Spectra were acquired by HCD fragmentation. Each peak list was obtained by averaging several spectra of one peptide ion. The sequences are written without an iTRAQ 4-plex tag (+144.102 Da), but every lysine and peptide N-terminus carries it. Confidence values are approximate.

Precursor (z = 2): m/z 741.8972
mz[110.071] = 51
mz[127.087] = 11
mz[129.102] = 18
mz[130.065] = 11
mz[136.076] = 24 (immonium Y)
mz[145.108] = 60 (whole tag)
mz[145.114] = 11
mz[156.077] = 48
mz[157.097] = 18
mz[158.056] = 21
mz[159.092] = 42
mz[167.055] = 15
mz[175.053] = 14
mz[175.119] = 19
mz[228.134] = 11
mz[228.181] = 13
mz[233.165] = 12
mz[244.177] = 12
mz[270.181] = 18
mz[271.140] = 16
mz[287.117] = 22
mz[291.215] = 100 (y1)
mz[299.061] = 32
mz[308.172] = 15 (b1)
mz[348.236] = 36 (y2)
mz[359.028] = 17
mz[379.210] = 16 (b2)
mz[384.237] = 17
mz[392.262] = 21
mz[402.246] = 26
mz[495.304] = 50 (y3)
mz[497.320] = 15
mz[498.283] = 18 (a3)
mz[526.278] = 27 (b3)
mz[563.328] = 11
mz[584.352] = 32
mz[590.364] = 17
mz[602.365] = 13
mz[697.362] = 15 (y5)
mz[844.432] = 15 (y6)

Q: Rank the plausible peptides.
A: YAFLFSDFGK
Reliability: 0.99

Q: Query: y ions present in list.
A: y1, y2, y3, y5 and y6.